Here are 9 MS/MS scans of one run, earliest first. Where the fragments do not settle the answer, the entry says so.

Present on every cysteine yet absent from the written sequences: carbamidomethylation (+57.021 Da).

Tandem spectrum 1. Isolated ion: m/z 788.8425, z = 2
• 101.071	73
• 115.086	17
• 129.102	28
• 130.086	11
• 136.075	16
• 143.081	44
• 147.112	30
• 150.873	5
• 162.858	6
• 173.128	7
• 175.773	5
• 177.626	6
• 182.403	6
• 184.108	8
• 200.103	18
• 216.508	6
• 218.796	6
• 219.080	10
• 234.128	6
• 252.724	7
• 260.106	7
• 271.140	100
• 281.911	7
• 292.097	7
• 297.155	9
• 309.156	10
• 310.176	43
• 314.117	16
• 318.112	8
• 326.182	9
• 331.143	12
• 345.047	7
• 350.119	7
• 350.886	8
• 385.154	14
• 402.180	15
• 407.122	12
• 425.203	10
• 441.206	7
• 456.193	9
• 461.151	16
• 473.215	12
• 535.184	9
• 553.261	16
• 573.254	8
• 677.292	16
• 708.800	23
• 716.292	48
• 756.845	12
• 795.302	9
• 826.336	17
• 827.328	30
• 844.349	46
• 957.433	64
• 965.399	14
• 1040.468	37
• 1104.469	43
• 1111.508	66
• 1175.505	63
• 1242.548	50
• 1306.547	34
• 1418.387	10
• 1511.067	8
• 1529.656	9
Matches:
1) AAQMAM[Oxidation]IQM[Dioxidation]QDYK [0.90]
Matched intensity: 82%
Matched peaks:
- y1, 147.112
- y2, 310.176
- y3, 425.203
- y4, 553.261
- y5, 716.292
- y6, 844.349
- y7, 957.433
- y8, 1104.469
- y9, 1175.505
- y10, 1306.547
- b2, 143.081
- b3, 271.140
- b4, 402.180
- b5, 473.215
- y1-H2O, 129.102
- y1-NH3, 130.086
- y6-H2O, 826.336
- y6-NH3, 827.328
- y8-CH4SO, 1040.468
- y9-CH4SO, 1111.508
- y10-CH4SO, 1242.548
- y11-H2O 2+, 708.800
- b4-NH3, 385.154
- b5-NH3, 456.193
- a2, 115.086
- prec-CH4SO 2+, 756.845
- internal-AQ, 200.103
- internal-AM[Oxidation], 219.080
- internal-QM, 260.106
- internal-QM[Dioxidation], 292.097
- internal-AQM, 331.143
- internal-MAM[Oxidation], 350.119
- internal-M[Dioxidation]QD, 407.122
- internal-QM[Dioxidation]QD, 535.184
- Q immonium, 101.071
- Y immonium, 136.075

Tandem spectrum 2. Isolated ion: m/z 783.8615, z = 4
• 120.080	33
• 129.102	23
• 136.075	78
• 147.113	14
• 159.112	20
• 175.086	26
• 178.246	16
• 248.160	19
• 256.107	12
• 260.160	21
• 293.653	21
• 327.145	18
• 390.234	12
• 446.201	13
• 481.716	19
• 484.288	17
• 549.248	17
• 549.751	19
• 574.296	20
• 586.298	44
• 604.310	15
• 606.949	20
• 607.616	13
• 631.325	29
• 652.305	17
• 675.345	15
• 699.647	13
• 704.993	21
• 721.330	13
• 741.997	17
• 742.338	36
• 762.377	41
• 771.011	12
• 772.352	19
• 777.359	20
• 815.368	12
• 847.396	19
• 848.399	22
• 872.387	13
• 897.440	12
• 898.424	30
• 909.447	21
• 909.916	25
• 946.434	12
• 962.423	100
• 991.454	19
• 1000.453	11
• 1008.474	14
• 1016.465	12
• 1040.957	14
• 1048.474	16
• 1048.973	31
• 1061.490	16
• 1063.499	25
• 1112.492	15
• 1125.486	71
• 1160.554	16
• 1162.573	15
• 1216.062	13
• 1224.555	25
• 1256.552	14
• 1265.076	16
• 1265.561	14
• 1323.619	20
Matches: no reliable match

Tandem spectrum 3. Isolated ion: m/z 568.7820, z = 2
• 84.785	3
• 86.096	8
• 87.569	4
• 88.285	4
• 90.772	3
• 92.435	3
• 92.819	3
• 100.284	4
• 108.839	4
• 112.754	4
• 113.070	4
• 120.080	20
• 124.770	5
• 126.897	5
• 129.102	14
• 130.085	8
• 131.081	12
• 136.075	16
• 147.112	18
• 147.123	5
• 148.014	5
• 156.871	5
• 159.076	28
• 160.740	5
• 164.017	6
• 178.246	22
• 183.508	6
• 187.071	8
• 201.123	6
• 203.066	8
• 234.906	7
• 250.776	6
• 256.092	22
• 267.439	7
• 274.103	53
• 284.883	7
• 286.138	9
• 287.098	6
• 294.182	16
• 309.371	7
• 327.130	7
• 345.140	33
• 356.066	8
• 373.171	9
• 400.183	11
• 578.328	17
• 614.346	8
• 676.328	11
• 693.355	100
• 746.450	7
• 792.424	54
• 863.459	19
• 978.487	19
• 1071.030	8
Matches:
1) ASDAVN[Deamidated]GNIFK [0.98]
Matched intensity: 73%
Matched peaks:
- y1, 147.112
- y2, 294.182
- y5, 578.328
- y6, 693.355
- y7, 792.424
- y8, 863.459
- y9, 978.487
- b2, 159.076
- b3, 274.103
- b4, 345.140
- y1-H2O, 129.102
- y1-NH3, 130.085
- y6-NH3, 676.328
- b3-H2O, 256.092
- b4-H2O, 327.130
- a2, 131.081
- internal-DA, 187.071
- internal-SD, 203.066
- internal-DAV, 286.138
- internal-N[Deamidated]GN, 287.098
- internal-SDAV, 373.171
- internal-N[Deamidated]GNI, 400.183
- L/I immonium, 86.096
- F immonium, 120.080

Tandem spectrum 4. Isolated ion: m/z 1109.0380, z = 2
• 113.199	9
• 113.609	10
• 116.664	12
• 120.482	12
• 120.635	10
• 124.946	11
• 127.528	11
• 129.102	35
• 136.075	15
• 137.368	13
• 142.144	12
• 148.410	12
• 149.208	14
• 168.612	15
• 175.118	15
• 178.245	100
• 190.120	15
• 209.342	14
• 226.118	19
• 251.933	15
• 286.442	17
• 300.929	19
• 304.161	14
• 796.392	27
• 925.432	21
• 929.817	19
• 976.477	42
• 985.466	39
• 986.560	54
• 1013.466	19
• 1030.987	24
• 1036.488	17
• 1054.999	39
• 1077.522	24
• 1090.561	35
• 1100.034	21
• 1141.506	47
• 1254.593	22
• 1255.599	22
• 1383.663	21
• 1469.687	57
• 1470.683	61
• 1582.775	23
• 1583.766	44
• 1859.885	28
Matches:
1) TKQEFLSQ[Deamidated]IESEYTNRDK [0.80]
Matched peaks:
- y6, 796.392
- y7, 925.432
- y9, 1141.506
- y10, 1254.593
- y11, 1383.663
- y12, 1470.683
- y13, 1583.766
- y15, 1859.885
- y1-H2O, 129.102
- y16-H2O 2+, 985.466
- prec-H2O 2+, 1100.034
- Y immonium, 136.075
- y10 isotope, 1255.599

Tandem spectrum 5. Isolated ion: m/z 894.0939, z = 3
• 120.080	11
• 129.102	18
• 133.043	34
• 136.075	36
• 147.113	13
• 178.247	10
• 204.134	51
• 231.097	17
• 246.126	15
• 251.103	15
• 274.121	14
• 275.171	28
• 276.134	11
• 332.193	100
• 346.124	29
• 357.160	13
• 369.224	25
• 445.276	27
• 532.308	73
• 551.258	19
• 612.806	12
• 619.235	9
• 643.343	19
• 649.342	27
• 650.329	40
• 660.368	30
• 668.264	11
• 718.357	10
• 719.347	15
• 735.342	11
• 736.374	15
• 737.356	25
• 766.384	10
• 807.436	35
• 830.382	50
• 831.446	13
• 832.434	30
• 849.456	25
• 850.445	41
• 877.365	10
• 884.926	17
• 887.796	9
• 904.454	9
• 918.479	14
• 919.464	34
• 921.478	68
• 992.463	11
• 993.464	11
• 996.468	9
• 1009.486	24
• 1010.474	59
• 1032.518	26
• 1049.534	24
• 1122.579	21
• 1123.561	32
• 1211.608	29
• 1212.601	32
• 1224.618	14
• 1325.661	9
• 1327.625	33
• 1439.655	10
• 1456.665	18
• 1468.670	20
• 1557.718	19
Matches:
1) LGQHN[Deamidated]VSLCITEDYQNFQSLGAGK [0.70]
2) LGQ[Deamidated]HNVSLCITEDYQNFQSLGAGK [0.25]
The site of the modification is ambiguous.
Matched peaks (top candidate):
- y1, 147.113
- y2, 204.134
- y3, 275.171
- y4, 332.193
- y5, 445.276
- y6, 532.308
- y7, 660.368
- y8, 807.436
- y9, 921.478
- y10, 1049.534
- y11, 1212.601
- y12, 1327.625
- y13, 1456.665
- y14, 1557.718
- b5, 551.258
- b5 2+, 276.134
- b6, 650.329
- b7, 737.356
- b8, 850.445
- b9, 1010.474
- b10, 1123.561
- b11, 1224.618
- b11 2+, 612.806
- b13, 1468.670
- y1-H2O, 129.102
- y7-NH3, 643.343
- y9-NH3, 904.454
- y10-NH3, 1032.518
- y13-NH3, 1439.655
- b7-H2O, 719.347
- b8-H2O, 832.434
- b9-H2O, 992.463
- internal-TE, 231.097
- internal-LC-CO, 246.126
- internal-LC, 274.121
- internal-TED, 346.124
- F immonium, 120.080
- C(cam) immonium, 133.043
- Y immonium, 136.075
- b9-H2O isotope, 993.464

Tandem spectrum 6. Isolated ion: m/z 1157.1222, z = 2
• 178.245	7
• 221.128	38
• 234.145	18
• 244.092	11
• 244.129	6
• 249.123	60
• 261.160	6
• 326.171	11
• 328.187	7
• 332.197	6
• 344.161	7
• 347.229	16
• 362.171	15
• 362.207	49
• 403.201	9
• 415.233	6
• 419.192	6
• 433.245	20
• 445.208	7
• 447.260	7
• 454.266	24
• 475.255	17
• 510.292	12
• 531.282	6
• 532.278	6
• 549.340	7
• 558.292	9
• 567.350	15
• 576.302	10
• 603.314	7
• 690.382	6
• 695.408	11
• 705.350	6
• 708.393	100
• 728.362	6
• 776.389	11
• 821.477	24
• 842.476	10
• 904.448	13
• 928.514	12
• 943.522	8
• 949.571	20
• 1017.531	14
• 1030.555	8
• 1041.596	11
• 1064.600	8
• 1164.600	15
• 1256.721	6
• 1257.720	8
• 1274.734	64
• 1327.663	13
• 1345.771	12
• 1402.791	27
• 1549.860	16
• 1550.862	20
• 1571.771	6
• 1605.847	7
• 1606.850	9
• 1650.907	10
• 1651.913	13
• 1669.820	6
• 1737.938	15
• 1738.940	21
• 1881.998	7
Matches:
1) TFLAE[Methyl]STFGAPLDKLPTYLSK [0.90]
Matched intensity: 76%
Matched peaks:
- y2, 234.145
- y3, 347.229
- y4, 510.292
- y6, 708.393
- y7, 821.477
- y8, 949.571
- y9, 1064.600
- y11, 1274.734
- y12, 1345.771
- y13, 1402.791
- y14, 1549.860
- y15, 1650.907
- y16, 1737.938
- b2, 249.123
- b3, 362.207
- b4, 433.245
- b5, 576.302
- b15, 1605.847
- y6-H2O, 690.382
- y11-H2O, 1256.721
- y11-NH3, 1257.720
- b4-H2O, 415.233
- b5-H2O, 558.292
- a2, 221.128
- internal-DK, 244.129
- internal-FL, 261.160
- internal-PLD, 326.171
- internal-LAE[Methyl], 328.187
- internal-FLA, 332.197
- internal-PTY-H2O, 344.161
- internal-PTY, 362.171
- internal-PLDK, 454.266
- internal-FLAE[Methyl], 475.255
- internal-PLDKL, 567.350
- y14 isotope, 1550.862
- b15 isotope, 1606.850
- y15 isotope, 1651.913
- y16 isotope, 1738.940

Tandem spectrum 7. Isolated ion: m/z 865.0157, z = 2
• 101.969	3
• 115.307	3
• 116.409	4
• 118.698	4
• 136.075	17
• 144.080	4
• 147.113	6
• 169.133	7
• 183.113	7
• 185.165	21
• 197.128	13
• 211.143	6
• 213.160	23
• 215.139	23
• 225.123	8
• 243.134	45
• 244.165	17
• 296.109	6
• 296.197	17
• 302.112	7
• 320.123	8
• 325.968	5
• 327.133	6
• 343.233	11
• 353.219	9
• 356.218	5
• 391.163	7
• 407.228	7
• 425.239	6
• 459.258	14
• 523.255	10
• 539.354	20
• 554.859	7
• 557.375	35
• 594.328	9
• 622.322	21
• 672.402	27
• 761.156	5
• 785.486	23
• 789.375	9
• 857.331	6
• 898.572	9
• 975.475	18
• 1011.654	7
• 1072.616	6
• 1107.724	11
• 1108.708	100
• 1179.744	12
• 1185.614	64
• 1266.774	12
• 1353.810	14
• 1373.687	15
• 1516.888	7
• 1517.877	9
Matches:
1) IVYSSAPLIIN[Deamidated]GLIVR [0.99]
Matched intensity: 41%
Matched peaks:
- y5, 557.375
- y6, 672.402
- y7, 785.486
- y8, 898.572
- y9, 1011.654
- y10, 1108.708
- y10 2+, 554.859
- y11, 1179.744
- y12, 1266.774
- y13, 1353.810
- b2, 213.160
- a2, 185.165
- internal-PL, 211.143
- Y immonium, 136.075

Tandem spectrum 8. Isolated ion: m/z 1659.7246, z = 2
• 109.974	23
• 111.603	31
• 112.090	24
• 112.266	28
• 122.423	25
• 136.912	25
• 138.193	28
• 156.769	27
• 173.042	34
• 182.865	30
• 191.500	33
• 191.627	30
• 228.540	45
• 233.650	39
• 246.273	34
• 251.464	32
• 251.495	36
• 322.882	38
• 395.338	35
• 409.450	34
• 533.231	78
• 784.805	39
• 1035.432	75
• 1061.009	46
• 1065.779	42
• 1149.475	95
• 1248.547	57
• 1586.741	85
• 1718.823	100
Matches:
1) TGTTNNNSDGWFMGFTPQLVNGCWVGGEDR at M+1 [0.60]
Matched peaks:
- y5, 533.231
- y9, 1035.432
- y10, 1149.475
- y11, 1248.547
- y14, 1586.741

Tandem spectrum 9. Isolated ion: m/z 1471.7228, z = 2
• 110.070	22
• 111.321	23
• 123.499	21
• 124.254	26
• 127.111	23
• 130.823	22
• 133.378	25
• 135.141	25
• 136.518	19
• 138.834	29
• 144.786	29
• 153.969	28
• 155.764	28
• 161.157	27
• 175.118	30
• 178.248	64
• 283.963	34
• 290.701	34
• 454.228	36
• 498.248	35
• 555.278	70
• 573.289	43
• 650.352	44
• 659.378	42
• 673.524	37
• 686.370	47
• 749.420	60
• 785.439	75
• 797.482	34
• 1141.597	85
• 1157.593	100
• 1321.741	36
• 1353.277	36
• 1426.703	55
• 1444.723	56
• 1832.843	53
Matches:
1) GIEATTLVLPDGSEDWTPAW[Oxidation]QIEELR [0.20]
2) GIEATTLVLPDGSEDW[Oxidation]TPAWQIEELR [0.15]
The site of the modification is ambiguous.
Matched peaks (top candidate):
- y1, 175.118
- y5, 659.378
- y9, 1157.593
- y11, 1444.723
- y15, 1832.843
- b6, 573.289
- b7, 686.370
- b8, 785.439
- y11-H2O, 1426.703
- b5-H2O, 454.228
- b6-H2O, 555.278

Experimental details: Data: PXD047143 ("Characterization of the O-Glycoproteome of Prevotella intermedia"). Source organism: Prevotella intermedia ATCC 25611 = DSM 20706. Sample conditions: strain: ATCC 25611. Digest: trypsin. What were the spectra measured on? Orbitrap Fusion Lumos.